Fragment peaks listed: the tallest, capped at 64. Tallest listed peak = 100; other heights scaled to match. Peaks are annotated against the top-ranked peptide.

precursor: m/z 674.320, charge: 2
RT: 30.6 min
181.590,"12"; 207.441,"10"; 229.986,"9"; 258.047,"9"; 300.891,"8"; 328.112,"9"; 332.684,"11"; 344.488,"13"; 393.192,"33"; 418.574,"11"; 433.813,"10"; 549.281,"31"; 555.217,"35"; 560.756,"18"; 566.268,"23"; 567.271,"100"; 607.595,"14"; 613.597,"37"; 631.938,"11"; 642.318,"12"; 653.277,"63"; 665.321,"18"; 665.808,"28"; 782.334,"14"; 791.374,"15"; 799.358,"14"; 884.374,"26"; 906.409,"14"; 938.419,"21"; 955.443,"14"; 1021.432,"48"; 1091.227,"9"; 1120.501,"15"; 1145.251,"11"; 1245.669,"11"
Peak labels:
393.192 → y3 +AM[Oxidation]R
549.281 → y5 +GV
791.374 → y7 +NQ
906.409 → y8 +D
1021.432 → y9 +D
1120.501 → y10 +V
560.756 → y10^2+
799.358 → b7
955.443 → b9 +GV
653.277 → b6-H2O
782.334 → b7-NH3
938.419 → b9-NH3
642.318 → precursor-CH4SO^2+
665.321 → precursor-H2O^2+
665.808 → precursor-NH3^2+
Best match: LNVDDNQGVAM[Oxidation]R
Posterior probability: 99%
Other contenders: none found
Molecular formula: C53H90N18O21S
Calculated monoisotopic mass: 1346.6249 Da
Explained intensity: 49%
Bond coverage: 6 of 11
Protein: Putative thioredoxin (trxA1, A0A060HL08)
Measured neutral mass: 1346.625 Da

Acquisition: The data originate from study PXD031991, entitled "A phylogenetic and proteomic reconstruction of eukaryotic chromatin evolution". Comparative proteomics of histones and chromatin proteins across eukaryotes and archaea, to map histone post-translational modifications and reconstruct chromatin evolution. Histones were acid-extracted from diverse species and analysed by LC-MS/MS; this deposit holds a single run from Acanthamoeba castellanii. The proteins underwent trypsin digestion. Instrument: Orbitrap Fusion Lumos (fragmentation by CID).